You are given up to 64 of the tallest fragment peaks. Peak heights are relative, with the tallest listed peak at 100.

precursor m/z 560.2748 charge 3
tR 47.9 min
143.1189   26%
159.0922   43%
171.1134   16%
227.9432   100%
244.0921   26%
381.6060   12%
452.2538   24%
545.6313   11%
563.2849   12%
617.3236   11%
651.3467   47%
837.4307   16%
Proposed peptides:
  GLDQVAEEWAQGTFK (high)
Molecular formula: C75H111N19O25
Monoisotopic mass: 1677.7999 Da
Backbone bonds with an ion: 4 of 14
Residues whose order the peaks leave open: G1-L2, D3-E8, A10-Q11, G12-K15
Fragment ions: 452.2538 y4, 651.3467 y6, 837.4307 y7, 171.1134 b2, 563.2849 y5-NH3, 143.1189 a2, 244.0921 internal DQ, 159.0922 immonium W

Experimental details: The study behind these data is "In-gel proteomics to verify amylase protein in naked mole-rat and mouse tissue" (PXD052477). Species listed for the study: Mus musculus and Heterocephalus glaber. The sample: extract: in-gel tryptic digest. Cleaved with trypsin. Data were collected with HCD fragmentation on Orbitrap Exploris 480.